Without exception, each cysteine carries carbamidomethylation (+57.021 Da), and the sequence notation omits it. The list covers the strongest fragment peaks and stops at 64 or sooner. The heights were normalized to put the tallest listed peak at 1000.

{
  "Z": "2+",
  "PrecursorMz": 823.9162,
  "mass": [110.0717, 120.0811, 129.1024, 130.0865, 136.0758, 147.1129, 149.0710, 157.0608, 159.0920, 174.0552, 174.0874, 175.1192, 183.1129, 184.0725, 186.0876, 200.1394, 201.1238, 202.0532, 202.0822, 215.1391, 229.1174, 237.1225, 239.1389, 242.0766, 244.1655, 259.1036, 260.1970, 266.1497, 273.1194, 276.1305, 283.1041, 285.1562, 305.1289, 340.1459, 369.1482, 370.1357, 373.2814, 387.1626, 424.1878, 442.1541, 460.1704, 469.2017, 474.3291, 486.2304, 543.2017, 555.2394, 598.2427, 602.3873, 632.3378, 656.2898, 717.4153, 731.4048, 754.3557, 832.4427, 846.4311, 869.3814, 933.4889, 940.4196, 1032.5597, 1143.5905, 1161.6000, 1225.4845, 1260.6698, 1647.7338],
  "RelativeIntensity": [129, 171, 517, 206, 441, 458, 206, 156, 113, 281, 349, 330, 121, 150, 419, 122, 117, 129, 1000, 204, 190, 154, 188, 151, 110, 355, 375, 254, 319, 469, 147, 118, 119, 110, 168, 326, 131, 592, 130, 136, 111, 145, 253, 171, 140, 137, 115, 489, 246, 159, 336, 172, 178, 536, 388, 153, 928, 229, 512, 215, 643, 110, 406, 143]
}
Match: NSGQVEVTN[Deamidated]DGATILK
Reliability: 99%
Modified residues: deamidation on N9
Elemental formula: C68H115N19O28
Calculated monoisotopic mass: 1645.8159 Da
Cleavages seen: 13 of 15
Protein: T-complex protein 1 subunit beta (LOC118263692, A0A9R0CWS6)
Species: Spodoptera frugiperda
Precursor neutral mass: 1645.818 Da
Order taken from the database: N1-S2, G11-A12
Labelled peaks: {"y1-H2O": 129.1024, "y1-NH3": 130.0865, "y1": 147.1129, "a2": 174.0874, "internal VT-H2O": 183.1129, "b2-H2O": 184.0725, "internal GQ": 186.0876, "internal VT": 201.1238, "b2": 202.0822, "internal TI": 215.1391, "internal VE": 229.1174, "b3-NH3": 242.0766, "b3": 259.1036, "y2": 260.1970, "internal SGQ": 273.1194, "internal GQV": 285.1562, "b4-H2O": 369.1482, "b4-NH3": 370.1357, "y3": 373.2814, "b4": 387.1626, "b5-NH3": 469.2017, "y4": 474.3291, "b5": 486.2304, "b6-NH3": 598.2427, "y6": 602.3873, "y7": 717.4153, "y8": 832.4427, "y9": 933.4889, "y10": 1032.5597, "y11-H2O": 1143.5905, "y11": 1161.6000, "y12": 1260.6698}

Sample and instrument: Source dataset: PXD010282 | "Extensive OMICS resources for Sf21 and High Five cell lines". Organisms in this study: Spodoptera frugiperda and Trichoplusia ni. Conditions of this sample: strain: Sf21; material: cells; extract: tryptic peptides, high pH reversed-phase prefractionated; method: MaxQuant Andromeda peak list, HCD FTMS. Digestion: trypsin. Processing: isotope clusters collapsed and converted to charge 1; other peaks left as measured.